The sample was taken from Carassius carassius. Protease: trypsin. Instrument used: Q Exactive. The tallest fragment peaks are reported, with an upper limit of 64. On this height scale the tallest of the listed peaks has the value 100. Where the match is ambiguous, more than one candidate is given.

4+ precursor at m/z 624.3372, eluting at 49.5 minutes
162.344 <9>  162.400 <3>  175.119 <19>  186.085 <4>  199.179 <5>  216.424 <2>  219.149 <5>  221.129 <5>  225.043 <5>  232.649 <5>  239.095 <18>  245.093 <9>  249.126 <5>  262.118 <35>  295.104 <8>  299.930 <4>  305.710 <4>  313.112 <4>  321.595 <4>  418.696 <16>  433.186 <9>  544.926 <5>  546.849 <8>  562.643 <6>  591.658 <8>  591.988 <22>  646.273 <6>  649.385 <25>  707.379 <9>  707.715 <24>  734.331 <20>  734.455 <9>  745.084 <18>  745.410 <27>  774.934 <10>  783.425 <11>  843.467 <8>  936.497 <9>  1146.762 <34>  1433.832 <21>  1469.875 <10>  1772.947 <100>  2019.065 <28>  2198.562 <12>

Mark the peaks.
y1 +R (175.119), y6 (734.455), y9 +KKR (1146.762), y12 +GDD (1433.832), y13^2 +D (774.934), y14^2 +H (843.467), y14^3 (562.643), y15 +S (1772.947), y15^3 (591.658), y16^2 +V (936.497), y17 +F (2019.065), y18^3 +T (707.379), y19^3 +L (745.084), b2 +FN (262.118), b2-NH3 (245.093), int TF-CO (221.129), int TF (249.126)

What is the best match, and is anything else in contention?
FNLTFVSHDGDDKKRPVIIHR
Confidence: very strong, 99%
Alternative assignments: n/a

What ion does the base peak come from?
Peak at m/z 1772.947, assigned y15: the last 15 residues (SHDGDDKKRPVIIHR), charge 1+.